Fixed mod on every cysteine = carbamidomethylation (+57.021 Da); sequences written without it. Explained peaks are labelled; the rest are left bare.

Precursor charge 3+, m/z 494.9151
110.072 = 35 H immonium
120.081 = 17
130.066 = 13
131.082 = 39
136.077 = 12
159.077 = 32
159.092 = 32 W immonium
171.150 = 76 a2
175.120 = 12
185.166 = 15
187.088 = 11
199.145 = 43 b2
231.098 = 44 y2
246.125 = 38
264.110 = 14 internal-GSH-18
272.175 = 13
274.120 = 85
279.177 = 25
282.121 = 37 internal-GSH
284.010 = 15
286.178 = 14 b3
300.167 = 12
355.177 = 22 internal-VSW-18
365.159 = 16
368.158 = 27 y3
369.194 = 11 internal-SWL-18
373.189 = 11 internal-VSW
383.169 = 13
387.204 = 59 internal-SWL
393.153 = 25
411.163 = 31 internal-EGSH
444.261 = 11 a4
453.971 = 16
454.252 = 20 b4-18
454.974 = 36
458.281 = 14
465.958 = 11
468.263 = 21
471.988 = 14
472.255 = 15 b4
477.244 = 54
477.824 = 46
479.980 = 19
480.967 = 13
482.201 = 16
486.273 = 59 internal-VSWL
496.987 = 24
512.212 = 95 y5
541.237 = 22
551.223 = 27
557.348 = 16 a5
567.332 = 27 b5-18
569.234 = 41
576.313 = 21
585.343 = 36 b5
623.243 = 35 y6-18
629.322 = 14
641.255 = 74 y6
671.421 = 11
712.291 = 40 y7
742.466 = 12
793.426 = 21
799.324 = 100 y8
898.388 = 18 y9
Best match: VVSWLVSAEGSHPD, probability 99%
Monoisotopic mass: 1481.7151 Da; Bonds covered: 10 of 13; From protein: Segment polarity protein dishevelled homolog DVL-3 (DVL3, Q92997); Protein positions: 74-87; Precursor neutral mass: 1481.723 Da; Order taken from the database: G10-S11, P13-D14

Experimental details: The sample comes from Homo sapiens. The technique used to fragment the peptides was HCD.